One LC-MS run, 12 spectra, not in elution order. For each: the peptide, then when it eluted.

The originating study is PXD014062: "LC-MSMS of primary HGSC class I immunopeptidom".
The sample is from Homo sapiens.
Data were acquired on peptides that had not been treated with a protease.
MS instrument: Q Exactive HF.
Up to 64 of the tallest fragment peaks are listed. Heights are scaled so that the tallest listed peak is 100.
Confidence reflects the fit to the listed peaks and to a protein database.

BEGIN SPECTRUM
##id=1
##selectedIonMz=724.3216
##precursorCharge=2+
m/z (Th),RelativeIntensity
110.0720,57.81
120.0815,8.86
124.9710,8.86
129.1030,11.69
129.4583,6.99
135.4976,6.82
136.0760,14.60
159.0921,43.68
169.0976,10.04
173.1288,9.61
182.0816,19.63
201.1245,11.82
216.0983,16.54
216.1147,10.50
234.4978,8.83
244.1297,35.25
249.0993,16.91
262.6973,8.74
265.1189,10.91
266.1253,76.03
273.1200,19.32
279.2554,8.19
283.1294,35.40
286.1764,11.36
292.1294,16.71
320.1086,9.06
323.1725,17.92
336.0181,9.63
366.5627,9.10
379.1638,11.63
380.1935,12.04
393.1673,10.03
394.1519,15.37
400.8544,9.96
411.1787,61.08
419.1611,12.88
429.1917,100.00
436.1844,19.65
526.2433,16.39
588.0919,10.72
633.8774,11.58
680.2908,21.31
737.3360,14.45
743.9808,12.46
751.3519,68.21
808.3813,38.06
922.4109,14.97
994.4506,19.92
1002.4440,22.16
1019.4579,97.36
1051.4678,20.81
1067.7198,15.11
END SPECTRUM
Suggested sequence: HQYPPQGWGNTY (confidence 0.99)
Ion assignments:
m/z 182.0816: y1
m/z 283.1294: y2
m/z 922.4109: y8
m/z 1019.4579: y9
m/z 266.1253: b2
m/z 429.1917: b3
m/z 526.2433: b4
m/z 751.3519: b6
m/z 808.3813: b7
m/z 994.4506: b8
m/z 1051.4678: b9
m/z 265.1189: y2-H2O
m/z 379.1638: y3-H2O
m/z 436.1844: y4-H2O
m/z 1002.4440: y9-NH3
m/z 249.0993: b2-NH3
m/z 411.1787: b3-H2O
m/z 216.0983: internal NT
m/z 273.1200: internal GNT
m/z 292.1294: internal QY
m/z 323.1725: internal PPQ
m/z 380.1935: internal PPQG
m/z 110.0720: immonium H
m/z 136.0760: immonium Y
m/z 159.0921: immonium W
Recorded at 57.7 min

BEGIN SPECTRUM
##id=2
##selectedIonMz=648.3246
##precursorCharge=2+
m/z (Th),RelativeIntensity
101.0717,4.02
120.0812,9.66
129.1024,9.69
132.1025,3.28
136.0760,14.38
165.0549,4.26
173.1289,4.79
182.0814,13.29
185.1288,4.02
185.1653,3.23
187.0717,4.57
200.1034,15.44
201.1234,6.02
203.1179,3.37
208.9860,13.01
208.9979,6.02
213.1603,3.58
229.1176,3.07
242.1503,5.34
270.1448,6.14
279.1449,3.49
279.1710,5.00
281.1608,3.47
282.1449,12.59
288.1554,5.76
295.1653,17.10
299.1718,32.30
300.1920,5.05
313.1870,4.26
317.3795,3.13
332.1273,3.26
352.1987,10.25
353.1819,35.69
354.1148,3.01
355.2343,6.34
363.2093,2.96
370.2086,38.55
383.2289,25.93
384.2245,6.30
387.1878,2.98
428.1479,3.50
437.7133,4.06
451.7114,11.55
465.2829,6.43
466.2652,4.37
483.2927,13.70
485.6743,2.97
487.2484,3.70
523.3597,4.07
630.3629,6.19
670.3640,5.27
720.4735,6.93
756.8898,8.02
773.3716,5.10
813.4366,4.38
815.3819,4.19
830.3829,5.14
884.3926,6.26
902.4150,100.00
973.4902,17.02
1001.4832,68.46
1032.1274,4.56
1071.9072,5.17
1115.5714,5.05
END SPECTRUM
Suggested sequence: TQRNGICEVLY (confidence 0.99)
Ion assignments:
m/z 182.0814: y1
m/z 295.1653: y2
m/z 279.1449: b5^2+
m/z 670.3640: b6
m/z 773.3716: b7
m/z 387.1878: b7^2+
m/z 902.4150: b8
m/z 451.7114: b8^2+
m/z 1001.4832: b9
m/z 973.4902: a9
m/z 332.1273: internal CEV
m/z 101.0717: immonium Q
m/z 136.0760: immonium Y
Recorded at 76.3 min

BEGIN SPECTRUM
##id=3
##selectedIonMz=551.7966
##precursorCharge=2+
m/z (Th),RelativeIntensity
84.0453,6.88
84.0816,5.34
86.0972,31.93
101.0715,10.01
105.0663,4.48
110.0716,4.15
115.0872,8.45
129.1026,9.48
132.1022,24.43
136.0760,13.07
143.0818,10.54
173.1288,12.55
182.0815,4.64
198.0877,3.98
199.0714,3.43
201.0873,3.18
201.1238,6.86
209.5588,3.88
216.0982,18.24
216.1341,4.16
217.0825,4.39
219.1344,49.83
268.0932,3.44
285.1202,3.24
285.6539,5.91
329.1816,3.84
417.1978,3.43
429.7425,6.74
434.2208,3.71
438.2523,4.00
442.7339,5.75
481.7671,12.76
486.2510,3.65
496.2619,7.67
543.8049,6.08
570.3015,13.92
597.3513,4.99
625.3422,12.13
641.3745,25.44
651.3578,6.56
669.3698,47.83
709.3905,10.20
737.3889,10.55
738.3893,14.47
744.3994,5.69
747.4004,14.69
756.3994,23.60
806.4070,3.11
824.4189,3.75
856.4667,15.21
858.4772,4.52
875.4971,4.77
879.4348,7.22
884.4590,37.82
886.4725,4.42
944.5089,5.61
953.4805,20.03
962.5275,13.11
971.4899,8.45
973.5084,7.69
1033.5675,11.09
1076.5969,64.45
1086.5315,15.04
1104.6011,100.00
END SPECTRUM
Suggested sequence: TPRNTVSQSI (confidence 0.85); none of these (confidence 0.15)
Ion assignments:
m/z 132.1022: y1
m/z 219.1344: y2
m/z 434.2208: y4
m/z 570.3015: b5
m/z 285.6539: b5^2+
m/z 669.3698: b6
m/z 756.3994: b7
m/z 884.4590: b8
m/z 442.7339: b8^2+
m/z 971.4899: b9
m/z 486.2510: b9^2+
m/z 201.1238: y2-H2O
m/z 329.1816: y3-H2O
m/z 417.1978: y4-NH3
m/z 886.4725: y8-H2O
m/z 651.3578: b6-H2O
m/z 738.3893: b7-H2O
m/z 953.4805: b9-H2O
m/z 641.3745: a6
m/z 856.4667: a8
m/z 84.0453: immonium Q-NH3
m/z 86.0972: immonium L/I
m/z 101.0715: immonium Q
Recorded at 35.2 min

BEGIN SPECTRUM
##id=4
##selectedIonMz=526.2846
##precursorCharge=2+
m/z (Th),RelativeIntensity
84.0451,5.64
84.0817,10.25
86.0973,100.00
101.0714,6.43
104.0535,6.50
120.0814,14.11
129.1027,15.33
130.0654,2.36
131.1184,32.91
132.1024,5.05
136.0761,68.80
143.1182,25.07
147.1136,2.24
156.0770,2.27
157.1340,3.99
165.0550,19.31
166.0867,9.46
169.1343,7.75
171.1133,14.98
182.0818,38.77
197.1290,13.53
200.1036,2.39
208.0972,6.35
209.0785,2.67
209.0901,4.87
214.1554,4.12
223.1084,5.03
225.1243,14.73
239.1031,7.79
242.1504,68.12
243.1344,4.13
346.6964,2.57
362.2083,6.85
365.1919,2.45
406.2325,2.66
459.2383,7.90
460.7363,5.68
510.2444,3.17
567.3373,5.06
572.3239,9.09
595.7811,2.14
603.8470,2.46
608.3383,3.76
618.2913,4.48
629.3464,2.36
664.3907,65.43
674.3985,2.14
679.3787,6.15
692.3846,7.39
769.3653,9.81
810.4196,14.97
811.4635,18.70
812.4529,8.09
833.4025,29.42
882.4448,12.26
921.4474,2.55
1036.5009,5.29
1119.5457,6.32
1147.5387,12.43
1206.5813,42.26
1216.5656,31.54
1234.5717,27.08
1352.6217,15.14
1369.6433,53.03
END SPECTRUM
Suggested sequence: LQMAKQLGY (confidence 0.99)
Ion assignments:
m/z 182.0818: y1
m/z 239.1031: y2
m/z 608.3383: y5
m/z 679.3787: y6
m/z 810.4196: y7
m/z 242.1504: b2
m/z 572.3239: b5
m/z 921.4474: y8-NH3
m/z 225.1243: b2-NH3
m/z 214.1554: a2
m/z 459.2383: internal QMAK
m/z 84.0451: immonium Q-NH3
m/z 84.0817: immonium K-NH3
m/z 86.0973: immonium L/I
m/z 101.0714: immonium Q
m/z 104.0535: immonium M
m/z 136.0761: immonium Y
Recorded at 58.5 min

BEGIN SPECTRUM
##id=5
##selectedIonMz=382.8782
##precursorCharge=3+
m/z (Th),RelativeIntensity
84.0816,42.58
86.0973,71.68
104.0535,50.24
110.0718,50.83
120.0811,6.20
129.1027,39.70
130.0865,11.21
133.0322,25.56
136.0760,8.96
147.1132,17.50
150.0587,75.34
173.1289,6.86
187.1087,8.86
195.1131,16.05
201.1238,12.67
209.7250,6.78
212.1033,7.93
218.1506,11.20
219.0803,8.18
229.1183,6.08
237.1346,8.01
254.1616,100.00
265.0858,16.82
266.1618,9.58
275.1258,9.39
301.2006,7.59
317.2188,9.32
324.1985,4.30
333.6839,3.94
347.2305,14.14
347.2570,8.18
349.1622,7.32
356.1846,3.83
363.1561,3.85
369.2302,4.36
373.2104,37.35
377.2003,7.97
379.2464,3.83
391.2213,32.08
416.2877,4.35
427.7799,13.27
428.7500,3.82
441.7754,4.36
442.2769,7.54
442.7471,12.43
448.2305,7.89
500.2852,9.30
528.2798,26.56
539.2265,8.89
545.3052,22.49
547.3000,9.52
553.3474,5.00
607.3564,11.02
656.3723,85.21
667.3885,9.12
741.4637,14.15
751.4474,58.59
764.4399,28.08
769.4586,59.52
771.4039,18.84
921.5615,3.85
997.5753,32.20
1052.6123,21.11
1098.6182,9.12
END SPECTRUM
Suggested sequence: RPHHKILDM (confidence 0.99)
Ion assignments:
m/z 150.0587: y1
m/z 265.0858: y2
m/z 254.1616: b2
m/z 391.2213: b3
m/z 528.2798: b4
m/z 656.3723: b5
m/z 769.4586: b6
m/z 441.7754: b7^2+
m/z 997.5753: b8
m/z 237.1346: b2-NH3
m/z 373.2104: b3-H2O
m/z 187.1087: b3-H2O^2+
m/z 751.4474: b6-H2O
m/z 500.2852: a4
m/z 741.4637: a6
m/z 377.2003: precursor-NH3^3+
m/z 201.1238: internal LD-CO
m/z 229.1183: internal LD
m/z 266.1618: internal HK
m/z 275.1258: internal HH
m/z 379.2464: internal HKI
m/z 84.0816: immonium K-NH3
m/z 86.0973: immonium L/I
m/z 104.0535: immonium M
m/z 110.0718: immonium H
Recorded at 34.6 min

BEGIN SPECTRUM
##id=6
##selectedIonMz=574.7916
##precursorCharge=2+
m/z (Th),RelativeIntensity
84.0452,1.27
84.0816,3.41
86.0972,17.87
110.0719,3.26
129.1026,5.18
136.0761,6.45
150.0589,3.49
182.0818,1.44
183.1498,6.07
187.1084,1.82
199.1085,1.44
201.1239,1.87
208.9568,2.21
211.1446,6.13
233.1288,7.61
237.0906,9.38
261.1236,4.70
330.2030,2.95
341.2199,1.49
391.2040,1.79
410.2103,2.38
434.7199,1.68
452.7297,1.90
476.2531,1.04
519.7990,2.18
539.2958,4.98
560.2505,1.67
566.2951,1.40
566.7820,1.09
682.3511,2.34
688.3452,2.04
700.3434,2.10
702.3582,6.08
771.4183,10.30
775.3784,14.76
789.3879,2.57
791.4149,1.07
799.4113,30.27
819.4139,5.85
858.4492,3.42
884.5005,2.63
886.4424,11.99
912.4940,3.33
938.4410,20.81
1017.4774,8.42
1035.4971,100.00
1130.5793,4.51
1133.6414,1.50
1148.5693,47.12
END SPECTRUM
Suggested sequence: IPYSKSHVSM (confidence 0.99)
Ion assignments:
m/z 150.0589: y1
m/z 237.0906: y2
m/z 560.2505: y5
m/z 688.3452: y6
m/z 775.3784: y7
m/z 938.4410: y8
m/z 1035.4971: y9
m/z 211.1446: b2
m/z 912.4940: b8
m/z 1017.4774: y9-H2O
m/z 183.1498: a2
m/z 884.5005: a8
m/z 187.1084: internal VS
m/z 233.1288: internal PY-CO
m/z 261.1236: internal PY
m/z 476.2531: internal PYSK
m/z 700.3434: internal PYSKSH
m/z 84.0816: immonium K-NH3
m/z 86.0972: immonium L/I
m/z 110.0719: immonium H
m/z 136.0761: immonium Y
Recorded at 38.1 min

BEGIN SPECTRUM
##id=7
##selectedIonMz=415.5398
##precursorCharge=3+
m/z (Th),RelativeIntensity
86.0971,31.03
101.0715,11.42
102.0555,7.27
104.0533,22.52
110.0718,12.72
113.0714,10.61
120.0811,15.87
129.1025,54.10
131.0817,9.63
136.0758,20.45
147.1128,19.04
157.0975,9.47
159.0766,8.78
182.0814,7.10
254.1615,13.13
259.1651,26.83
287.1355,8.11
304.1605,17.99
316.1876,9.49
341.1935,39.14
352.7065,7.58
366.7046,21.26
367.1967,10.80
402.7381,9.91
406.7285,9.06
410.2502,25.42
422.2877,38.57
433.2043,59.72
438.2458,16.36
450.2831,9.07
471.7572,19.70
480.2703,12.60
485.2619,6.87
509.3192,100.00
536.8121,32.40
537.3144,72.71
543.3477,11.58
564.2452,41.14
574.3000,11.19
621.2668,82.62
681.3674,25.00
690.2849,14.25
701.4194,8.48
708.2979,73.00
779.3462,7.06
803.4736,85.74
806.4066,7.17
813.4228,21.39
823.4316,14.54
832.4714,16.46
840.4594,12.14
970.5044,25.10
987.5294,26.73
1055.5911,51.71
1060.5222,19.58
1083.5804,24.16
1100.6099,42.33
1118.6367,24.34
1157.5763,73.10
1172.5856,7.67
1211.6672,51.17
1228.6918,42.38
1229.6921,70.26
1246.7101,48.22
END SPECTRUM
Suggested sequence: SPRPVSGMERE (confidence 0.99)
Ion assignments:
m/z 304.1605: y2
m/z 433.2043: y3
m/z 564.2452: y4
m/z 621.2668: y5
m/z 708.2979: y6
m/z 1060.5222: y9
m/z 1157.5763: y10
m/z 341.1935: b3
m/z 438.2458: b4
m/z 537.3144: b5
m/z 681.3674: b7
m/z 287.1355: y2-NH3
m/z 690.2849: y6-H2O
m/z 157.0975: a2
m/z 410.2502: a4
m/z 509.3192: a5
m/z 450.2831: internal PRPV
m/z 102.0555: immonium E
m/z 104.0533: immonium M
Recorded at 24.2 min

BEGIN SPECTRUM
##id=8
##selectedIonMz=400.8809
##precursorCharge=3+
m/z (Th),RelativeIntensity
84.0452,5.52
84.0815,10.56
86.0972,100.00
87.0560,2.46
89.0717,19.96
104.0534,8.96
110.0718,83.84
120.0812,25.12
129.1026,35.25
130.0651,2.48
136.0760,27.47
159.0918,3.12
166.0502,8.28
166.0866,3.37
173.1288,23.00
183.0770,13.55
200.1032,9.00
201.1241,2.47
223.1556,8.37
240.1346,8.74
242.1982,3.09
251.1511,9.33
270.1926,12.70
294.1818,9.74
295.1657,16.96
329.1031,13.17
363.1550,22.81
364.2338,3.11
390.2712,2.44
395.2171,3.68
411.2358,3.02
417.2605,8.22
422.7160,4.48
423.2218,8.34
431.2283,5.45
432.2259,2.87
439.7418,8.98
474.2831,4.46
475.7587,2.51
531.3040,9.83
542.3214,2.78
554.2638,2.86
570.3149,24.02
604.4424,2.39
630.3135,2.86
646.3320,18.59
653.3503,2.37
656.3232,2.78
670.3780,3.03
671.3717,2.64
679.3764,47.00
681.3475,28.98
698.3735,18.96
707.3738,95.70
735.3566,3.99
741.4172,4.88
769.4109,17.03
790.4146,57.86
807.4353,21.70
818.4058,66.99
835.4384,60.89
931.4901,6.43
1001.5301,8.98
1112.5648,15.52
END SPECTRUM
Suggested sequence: AQNRWLHIY (confidence 0.95)
Ion assignments:
m/z 295.1657: y2
m/z 432.2259: y3
m/z 1001.5301: y7
m/z 200.1032: b2
m/z 656.3232: b5
m/z 769.4109: b6
m/z 1112.5648: y8-NH3
m/z 183.0770: b2-NH3
m/z 741.4172: a6
m/z 364.2338: internal LHI
m/z 570.3149: internal NRWL
m/z 84.0452: immonium Q-NH3
m/z 86.0972: immonium L/I
m/z 87.0560: immonium N
m/z 110.0718: immonium H
m/z 136.0760: immonium Y
m/z 159.0918: immonium W
Recorded at 73.5 min

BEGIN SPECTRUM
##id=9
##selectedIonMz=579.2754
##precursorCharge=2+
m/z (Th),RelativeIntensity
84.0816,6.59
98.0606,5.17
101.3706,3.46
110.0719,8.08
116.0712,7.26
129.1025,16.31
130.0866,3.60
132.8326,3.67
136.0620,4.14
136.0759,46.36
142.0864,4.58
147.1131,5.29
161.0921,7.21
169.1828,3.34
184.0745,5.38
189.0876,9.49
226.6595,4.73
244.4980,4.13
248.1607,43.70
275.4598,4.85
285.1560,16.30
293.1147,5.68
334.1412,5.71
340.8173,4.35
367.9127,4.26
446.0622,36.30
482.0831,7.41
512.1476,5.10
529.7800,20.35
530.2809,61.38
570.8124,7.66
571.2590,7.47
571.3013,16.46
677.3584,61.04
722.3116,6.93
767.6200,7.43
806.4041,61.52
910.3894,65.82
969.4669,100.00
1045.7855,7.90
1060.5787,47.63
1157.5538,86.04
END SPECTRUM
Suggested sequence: STYEASRDTK (confidence 0.99)
Ion assignments:
m/z 147.1131: y1
m/z 248.1607: y2
m/z 677.3584: y6
m/z 806.4041: y7
m/z 969.4669: y8
m/z 189.0876: b2
m/z 910.3894: b8
m/z 129.1025: y1-H2O
m/z 130.0866: y1-NH3
m/z 334.1412: b3-H2O
m/z 161.0921: a2
m/z 293.1147: internal YE
m/z 84.0816: immonium K-NH3
m/z 136.0759: immonium Y
Recorded at 11.0 min

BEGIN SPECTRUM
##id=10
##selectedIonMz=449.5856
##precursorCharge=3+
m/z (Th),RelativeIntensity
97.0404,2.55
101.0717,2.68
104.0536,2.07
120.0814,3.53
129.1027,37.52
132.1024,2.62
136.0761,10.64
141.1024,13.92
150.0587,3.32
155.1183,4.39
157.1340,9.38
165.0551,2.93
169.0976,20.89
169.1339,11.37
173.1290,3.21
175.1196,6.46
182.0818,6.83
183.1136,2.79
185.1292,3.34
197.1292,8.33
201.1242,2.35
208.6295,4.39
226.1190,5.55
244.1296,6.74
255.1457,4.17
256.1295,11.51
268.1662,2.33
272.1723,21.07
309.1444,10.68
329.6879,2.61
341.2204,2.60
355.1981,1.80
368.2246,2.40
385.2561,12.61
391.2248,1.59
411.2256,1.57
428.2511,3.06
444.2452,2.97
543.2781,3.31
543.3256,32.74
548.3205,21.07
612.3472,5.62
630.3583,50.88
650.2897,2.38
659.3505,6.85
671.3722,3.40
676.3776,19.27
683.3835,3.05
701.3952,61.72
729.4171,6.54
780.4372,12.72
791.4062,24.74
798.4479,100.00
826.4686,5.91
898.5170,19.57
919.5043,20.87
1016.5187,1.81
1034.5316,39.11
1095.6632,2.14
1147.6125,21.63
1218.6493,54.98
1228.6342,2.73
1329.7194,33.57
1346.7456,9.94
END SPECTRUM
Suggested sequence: KALDKDQYLPR (confidence 0.99)
Ion assignments:
m/z 175.1196: y1
m/z 272.1723: y2
m/z 385.2561: y3
m/z 548.3205: y4
m/z 676.3776: y5
m/z 791.4062: y6
m/z 919.5043: y7
m/z 1034.5316: y8
m/z 1147.6125: y9
m/z 1218.6493: y10
m/z 428.2511: b4
m/z 671.3722: b6
m/z 255.1457: y2-NH3
m/z 659.3505: y5-NH3
m/z 1016.5187: y8-H2O
m/z 183.1136: b2-NH3
m/z 411.2256: b4-NH3
m/z 1346.7456: precursor
m/z 101.0717: immonium Q
m/z 136.0761: immonium Y
Recorded at 37.9 min

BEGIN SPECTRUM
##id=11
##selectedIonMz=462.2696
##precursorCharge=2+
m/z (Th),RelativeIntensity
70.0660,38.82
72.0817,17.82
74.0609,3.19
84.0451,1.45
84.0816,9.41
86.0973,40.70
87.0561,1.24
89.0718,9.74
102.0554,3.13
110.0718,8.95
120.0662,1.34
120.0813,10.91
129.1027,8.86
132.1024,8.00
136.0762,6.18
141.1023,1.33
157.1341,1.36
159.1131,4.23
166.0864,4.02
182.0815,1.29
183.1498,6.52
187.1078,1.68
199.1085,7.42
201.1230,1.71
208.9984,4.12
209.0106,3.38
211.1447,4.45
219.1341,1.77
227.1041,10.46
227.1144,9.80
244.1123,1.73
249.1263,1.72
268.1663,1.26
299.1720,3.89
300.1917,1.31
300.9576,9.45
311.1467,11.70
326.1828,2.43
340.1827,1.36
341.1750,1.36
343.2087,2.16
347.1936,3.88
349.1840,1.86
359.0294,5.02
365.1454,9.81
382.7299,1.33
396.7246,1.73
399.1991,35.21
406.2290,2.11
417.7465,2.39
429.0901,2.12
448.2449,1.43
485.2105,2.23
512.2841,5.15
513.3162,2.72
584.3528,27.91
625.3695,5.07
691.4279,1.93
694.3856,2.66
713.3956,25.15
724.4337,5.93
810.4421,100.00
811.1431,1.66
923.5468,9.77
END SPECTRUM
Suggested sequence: LPEAGRPAL (confidence 0.99)
Ion assignments:
m/z 132.1024: y1
m/z 300.1917: y3
m/z 513.3162: y5
m/z 584.3528: y6
m/z 713.3956: y7
m/z 810.4421: y8
m/z 211.1447: b2
m/z 340.1827: b3
m/z 396.7246: b8^2+
m/z 183.1498: a2
m/z 199.1085: internal PE-CO
m/z 227.1041: internal PE
m/z 70.0660: immonium P
m/z 84.0451: immonium E-H2O
m/z 86.0973: immonium L/I
m/z 102.0554: immonium E
Recorded at 49.9 min

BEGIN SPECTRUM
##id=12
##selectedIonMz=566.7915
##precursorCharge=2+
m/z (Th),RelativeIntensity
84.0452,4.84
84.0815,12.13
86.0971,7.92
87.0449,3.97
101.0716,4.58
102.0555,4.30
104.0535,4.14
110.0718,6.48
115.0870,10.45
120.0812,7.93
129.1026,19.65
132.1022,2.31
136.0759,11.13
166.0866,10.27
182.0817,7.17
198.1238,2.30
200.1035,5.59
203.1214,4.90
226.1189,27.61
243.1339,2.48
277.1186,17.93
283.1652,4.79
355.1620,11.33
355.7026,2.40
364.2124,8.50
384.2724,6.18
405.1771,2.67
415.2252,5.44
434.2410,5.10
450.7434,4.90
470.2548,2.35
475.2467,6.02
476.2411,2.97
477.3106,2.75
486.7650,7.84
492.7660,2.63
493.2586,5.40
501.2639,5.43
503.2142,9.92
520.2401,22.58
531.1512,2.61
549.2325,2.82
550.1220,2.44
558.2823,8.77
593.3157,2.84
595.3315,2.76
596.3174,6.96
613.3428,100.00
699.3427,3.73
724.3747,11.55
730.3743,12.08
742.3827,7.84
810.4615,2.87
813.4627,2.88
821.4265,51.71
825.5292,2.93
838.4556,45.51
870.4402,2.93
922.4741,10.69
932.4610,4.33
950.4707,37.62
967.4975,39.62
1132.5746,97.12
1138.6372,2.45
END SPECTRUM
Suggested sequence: RVKNDPQEF (confidence 0.99)
Ion assignments:
m/z 166.0866: y1
m/z 520.2401: y4
m/z 384.2724: b3
m/z 613.3428: b5
m/z 355.7026: b6^2+
m/z 838.4556: b7
m/z 967.4975: b8
m/z 277.1186: y2-H2O
m/z 405.1771: y3-H2O
m/z 503.2142: y4-NH3
m/z 595.3315: b5-H2O
m/z 596.3174: b5-NH3
m/z 821.4265: b7-NH3
m/z 950.4707: b8-NH3
m/z 475.2467: b8-H2O^2+
m/z 810.4615: a7
m/z 558.2823: precursor-NH3^2+
m/z 1132.5746: precursor
m/z 198.1238: internal PQ-CO
m/z 226.1189: internal PQ
m/z 355.1620: internal PQE
m/z 84.0452: immonium E-H2O
m/z 84.0815: immonium K-NH3
m/z 101.0716: immonium Q
m/z 102.0555: immonium E
m/z 120.0812: immonium F
Recorded at 27.2 min